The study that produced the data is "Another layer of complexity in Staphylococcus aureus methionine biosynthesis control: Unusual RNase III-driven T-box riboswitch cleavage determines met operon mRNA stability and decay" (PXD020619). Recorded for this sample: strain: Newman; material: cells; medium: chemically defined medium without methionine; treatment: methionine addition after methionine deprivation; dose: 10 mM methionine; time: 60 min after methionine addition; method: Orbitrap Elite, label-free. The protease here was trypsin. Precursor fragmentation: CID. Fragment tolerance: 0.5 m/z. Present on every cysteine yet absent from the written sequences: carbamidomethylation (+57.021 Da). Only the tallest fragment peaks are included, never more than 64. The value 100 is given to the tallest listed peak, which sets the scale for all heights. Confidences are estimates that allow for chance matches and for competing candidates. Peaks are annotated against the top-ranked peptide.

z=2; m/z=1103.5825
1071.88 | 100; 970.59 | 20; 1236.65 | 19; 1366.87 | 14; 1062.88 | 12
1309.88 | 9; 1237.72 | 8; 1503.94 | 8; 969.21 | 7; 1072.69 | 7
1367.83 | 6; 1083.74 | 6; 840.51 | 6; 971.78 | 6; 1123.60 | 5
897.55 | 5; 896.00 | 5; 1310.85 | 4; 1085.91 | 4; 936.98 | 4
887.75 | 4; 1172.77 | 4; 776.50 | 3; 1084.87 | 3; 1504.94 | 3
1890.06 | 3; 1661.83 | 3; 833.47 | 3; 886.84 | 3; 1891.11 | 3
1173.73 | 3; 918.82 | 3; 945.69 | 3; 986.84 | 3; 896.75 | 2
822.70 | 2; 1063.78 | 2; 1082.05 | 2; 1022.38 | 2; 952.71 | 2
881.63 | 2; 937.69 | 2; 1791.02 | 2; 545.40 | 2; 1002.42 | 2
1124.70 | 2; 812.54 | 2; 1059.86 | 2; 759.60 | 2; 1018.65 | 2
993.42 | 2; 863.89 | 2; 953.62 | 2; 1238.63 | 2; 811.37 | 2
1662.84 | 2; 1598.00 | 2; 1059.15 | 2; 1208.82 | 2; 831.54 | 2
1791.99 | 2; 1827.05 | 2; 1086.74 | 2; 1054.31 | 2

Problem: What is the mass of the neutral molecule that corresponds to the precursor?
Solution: 2205.150 Da, which is the difference m/z − 1.00728 multiplied by 2.

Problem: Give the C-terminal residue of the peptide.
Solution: K, lysine.

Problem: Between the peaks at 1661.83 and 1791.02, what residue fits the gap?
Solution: The residue mass of glutamate (E) is 129.04, which matches the gap of 129.19.

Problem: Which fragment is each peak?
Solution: y5 545.40; y7 759.60; y9 970.59; y10 1083.74; y12 1309.88; y13 1366.87; y14 1503.94; y18^2+ 969.21; b8 840.51; b9 897.55; b11 1123.60; b12 1236.65; b16 1661.83; b17 1791.02; b17^2+ 896.00; b18 1890.06; y9-H2O 952.71; y9 isotope 971.78; y10 isotope 1084.87; b11 isotope 1124.70; b12 isotope 1237.72; y12 isotope 1310.85; y13 isotope 1367.83; y14 isotope 1504.94; b16 isotope 1662.84; b17 isotope 1791.99; b18 isotope 1891.11

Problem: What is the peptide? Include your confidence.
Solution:
1) VAVTGQM(ox)HGPELPNTIEVLGK | 0.99

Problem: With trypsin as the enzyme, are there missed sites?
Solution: Zero.